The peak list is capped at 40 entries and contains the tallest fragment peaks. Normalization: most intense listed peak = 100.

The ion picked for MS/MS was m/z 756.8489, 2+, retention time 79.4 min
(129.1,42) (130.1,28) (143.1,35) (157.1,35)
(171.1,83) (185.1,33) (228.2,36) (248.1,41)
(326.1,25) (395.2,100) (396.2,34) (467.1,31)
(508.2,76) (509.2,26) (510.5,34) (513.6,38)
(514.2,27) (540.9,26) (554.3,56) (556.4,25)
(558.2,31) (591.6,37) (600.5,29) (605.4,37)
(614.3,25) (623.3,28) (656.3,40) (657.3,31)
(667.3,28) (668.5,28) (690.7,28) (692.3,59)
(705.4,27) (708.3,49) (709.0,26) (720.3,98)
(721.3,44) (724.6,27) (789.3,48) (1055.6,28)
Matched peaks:
mz,ion
248.1,y_2 +TK
395.2,y_3 +M[Oxidation]
508.2,y_4 +I
623.3,y_5 +D
720.3,y_6 +P
558.2,y_9^2+ +NNS[Phospho]
171.1,b_2 +VA
129.1,y_1-H2O
789.3,y_7-H3PO4
143.1,a_2
708.3,precursor-H3PO4^2+
396.2,y_3 isotope
509.2,y_4 isotope
721.3,y_6 isotope
Proposed peptide: VALNNNS[Phospho]PDIM[Oxidation]TK
Reliability: 0.99
Modified residues: phosphorylation on S7 and oxidation on M11
Molecular formula: C59H102N17O25PS
Explained intensity: 47%
Backbone bonds with an ion: 7 of 12
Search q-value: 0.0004
Protein match: Serine/threonine-protein kinase KIN2 (KIN2, P13186)
Position in protein: 543-555
Taxon: Saccharomyces cerevisiae
Observed mass: 1511.683 Da

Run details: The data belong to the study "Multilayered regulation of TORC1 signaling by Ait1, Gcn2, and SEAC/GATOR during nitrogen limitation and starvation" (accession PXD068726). The analysed material came from Saccharomyces cerevisiae. The study examines how the TORC1 regulators Ait1, Gcn2 and SEAC/GATOR tune TORC1 signalling in budding yeast as cells shift from glutamine to proline medium and then to complete nitrogen starvation. Phosphoproteomics, with total protein measured from the enrichment flow-through, is compared across mutant strains and nitrogen conditions. Protein cleavage by trypsin. Measured on Orbitrap Fusion Lumos. Fragment m/z values are accurate only to about 0.5.